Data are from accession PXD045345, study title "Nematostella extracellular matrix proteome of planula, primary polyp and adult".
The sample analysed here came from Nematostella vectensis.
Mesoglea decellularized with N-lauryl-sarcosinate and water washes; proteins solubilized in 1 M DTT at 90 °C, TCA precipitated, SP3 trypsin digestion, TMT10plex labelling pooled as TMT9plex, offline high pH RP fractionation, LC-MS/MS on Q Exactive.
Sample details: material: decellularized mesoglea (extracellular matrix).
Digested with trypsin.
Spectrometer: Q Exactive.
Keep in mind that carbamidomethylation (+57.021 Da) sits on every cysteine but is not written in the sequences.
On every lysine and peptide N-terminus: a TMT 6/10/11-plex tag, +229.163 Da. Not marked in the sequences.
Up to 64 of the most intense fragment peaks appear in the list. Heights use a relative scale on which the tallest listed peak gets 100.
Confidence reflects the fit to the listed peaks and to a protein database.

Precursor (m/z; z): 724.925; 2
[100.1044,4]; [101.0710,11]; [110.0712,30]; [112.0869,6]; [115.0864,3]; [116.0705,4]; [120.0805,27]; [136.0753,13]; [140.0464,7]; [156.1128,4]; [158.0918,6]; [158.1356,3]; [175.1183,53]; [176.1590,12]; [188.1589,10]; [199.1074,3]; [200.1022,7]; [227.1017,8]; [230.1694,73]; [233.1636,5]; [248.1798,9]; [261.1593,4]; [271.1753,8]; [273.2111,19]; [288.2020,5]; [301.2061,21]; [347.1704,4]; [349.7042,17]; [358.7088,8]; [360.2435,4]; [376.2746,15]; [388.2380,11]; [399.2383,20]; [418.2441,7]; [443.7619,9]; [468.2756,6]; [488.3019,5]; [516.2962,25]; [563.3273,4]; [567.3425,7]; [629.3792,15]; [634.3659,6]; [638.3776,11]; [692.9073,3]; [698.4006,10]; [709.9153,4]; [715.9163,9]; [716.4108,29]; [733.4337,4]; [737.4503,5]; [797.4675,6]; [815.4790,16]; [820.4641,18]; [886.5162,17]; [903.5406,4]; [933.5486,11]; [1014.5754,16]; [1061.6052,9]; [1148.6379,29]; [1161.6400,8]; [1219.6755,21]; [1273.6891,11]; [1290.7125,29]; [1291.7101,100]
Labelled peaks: y1+ 175.1183 | y2+ 288.2020 | y4+ 563.3273 | y5+ 634.3659 | y6+ 733.4337 | y7+ 820.4641 | y8+ 933.5486 | y9+ 1061.6052 | y10+ 1148.6379 | b1+ 301.2061 | b2+ 388.2380 | b3+ 516.2962 | b4+ 629.3792 | b5+ 716.4108 | b6+ 815.4790 | b7+ 886.5162 | b8+ 1014.5754 | b9+ 1161.6400 | y1-NH3+ 158.0918 | y2-NH3+ 271.1753 | y3-NH3+ 418.2441 | y6-NH3++ 358.7088 | b5-H2O+ 698.4006 | b6-H2O+ 797.4675 | a1+ 273.2111 | a2+ 360.2435 | a3+ 488.3019 | prec-H2O++ 715.9163 | int. AQ 200.1022 | int. FI-CO 233.1636 | int. FI 261.1593 | int. AQF 347.1704 | immonium Q 101.0710 | immonium R-NH3 112.0869 | immonium F 120.0805 | intact tag 230.1694
Putative IDs:
1) ASQISVAQFIR (prob. 0.99)
Mods: only the fixed ones | Molecular formula: C62[13C]4H110N17[15N]O18 | Calculated monoisotopic mass: 1447.8350 Da | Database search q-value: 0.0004 | From protein: Band 7 domain-containing protein (NEMVEDRAFT_v1g231988, A7RM36) | Residues: 2507-2517 | Observed mass: 1447.835 Da | Order not fixed by the main ion series: none